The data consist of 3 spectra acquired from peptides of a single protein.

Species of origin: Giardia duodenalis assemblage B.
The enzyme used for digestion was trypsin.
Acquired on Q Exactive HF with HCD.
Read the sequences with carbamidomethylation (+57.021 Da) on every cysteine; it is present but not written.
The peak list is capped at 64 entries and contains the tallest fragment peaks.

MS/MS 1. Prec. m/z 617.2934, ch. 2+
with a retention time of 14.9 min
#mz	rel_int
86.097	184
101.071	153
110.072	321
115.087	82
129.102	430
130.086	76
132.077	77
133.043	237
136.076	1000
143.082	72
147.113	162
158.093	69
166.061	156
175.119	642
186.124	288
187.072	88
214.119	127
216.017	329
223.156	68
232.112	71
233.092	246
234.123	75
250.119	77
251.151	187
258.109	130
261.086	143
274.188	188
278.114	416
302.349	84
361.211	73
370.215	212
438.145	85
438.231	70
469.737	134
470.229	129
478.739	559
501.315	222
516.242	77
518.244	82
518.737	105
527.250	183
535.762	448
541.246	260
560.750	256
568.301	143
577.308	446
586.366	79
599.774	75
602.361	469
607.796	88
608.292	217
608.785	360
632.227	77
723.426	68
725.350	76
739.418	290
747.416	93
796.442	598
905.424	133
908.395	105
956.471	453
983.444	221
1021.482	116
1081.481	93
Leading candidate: YNCGHTNIVR 0.99
Ion assignments: 86.10 imm(L/I); 110.07 imm(H); 133.04 imm(C(cam)); 136.08 imm(Y); 158.09 y1-NH3; 175.12 y1; 250.12 a2; 261.09 b2-NH3; 274.19 y2; 278.11 b2; 361.21 y6-H2O++; 370.22 y6++; 438.15 b3; 469.74 y8-H2O++; 470.23 y8-NH3++; 478.74 y8++; 501.32 y4; 527.25 y9-NH3++; 535.76 y9++; 602.36 y5; 608.29 precursor-H2O++; 608.79 precursor-NH3++; 632.23 b5; 739.42 y6; 796.44 y7; 956.47 y8

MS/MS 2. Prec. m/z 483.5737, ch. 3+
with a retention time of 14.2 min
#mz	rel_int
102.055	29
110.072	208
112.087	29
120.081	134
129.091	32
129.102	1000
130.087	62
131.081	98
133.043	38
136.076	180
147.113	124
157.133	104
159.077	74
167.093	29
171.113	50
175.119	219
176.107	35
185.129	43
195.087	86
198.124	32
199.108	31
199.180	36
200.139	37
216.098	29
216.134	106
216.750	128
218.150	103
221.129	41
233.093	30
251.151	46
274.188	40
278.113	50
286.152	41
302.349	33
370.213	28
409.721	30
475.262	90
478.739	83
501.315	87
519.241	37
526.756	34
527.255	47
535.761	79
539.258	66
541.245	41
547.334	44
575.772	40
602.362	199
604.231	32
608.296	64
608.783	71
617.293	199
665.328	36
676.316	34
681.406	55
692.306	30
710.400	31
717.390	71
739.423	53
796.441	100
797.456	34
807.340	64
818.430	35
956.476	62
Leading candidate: SKYNCGHTNIVR 0.99
Ion assignments: 110.07 imm(H); 112.09 imm(R-NH3); 133.04 imm(C(cam)); 136.08 imm(Y); 175.12 y1; 198.12 b2-H2O; 199.11 b2-NH3; 216.13 b2; 274.19 y2; 370.21 y6++; 478.74 y8++; 501.32 y4; 526.76 y9-H2O++; 527.26 y9-NH3++; 535.76 y9++; 602.36 y5; 608.78 y10-NH3++; 617.29 y10++; 739.42 y6; 796.44 y7; 956.48 y8

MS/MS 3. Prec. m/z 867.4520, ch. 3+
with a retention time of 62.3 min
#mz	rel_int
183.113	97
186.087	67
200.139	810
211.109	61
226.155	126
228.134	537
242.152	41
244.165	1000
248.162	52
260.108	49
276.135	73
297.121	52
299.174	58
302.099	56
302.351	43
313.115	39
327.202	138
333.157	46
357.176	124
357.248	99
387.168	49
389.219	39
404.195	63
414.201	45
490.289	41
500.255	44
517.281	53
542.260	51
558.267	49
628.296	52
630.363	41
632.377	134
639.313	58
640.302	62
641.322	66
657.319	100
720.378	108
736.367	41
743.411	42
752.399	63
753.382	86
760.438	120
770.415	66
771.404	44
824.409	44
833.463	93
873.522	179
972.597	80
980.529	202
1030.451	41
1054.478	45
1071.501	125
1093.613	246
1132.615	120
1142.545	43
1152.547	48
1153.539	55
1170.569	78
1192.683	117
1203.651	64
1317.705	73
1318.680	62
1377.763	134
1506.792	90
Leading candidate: NIVDNTIADDVLNACVIQGFAIPK 0.99
Ion assignments: 186.09 NA internal; 200.14 a2; 211.11 b2-NH3; 226.16 y2-H2O; 228.13 b2; 242.15 IQ internal; 244.17 y2; 260.11 CV internal; 276.14 GFA internal; 299.17 LNA internal; 302.10 ADD internal; 327.20 b3; 333.16 QGF internal; 357.25 y3; 389.22 GFAI internal; 404.20 QGFA internal; 632.38 y6; 639.31 b6-H2O; 640.30 b6-NH3; 657.32 b6; 743.41 y7-NH3; 752.40 b7-H2O; 753.38 b7-NH3; 760.44 y7; 770.42 b7; 824.41 b8-NH3; 873.52 y8; 972.60 y9; 1054.48 b10-NH3; 1071.50 b10; 1132.62 y10; 1152.55 b11-H2O; 1153.54 b11-NH3; 1170.57 b11; 1203.65 y11; 1317.71 y12
Apparently also in the isolation window: NLEGQVLFLTEELTK, 2+, precursor 867.47. Ions: 248.16 y2; 357.18 b3; 414.20 b4; 490.29 y4; 542.26 b5; 641.32 b6; 720.38 y6; 833.46 y7; 980.53 y8; 1093.61 y9; 1192.68 y10; 1377.76 y12

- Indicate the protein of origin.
  40S ribosomal protein S26 (QR46_3338, A0A132NRH2).

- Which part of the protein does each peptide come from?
  SKYNCGHTNIVR (30-41), YNCGHTNIVR (32-41), NIVDNTIADDVLNACVIQGFAIPK (62-85).

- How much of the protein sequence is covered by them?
  The peptides cover 36 of the 128 residues, i.e. 28%.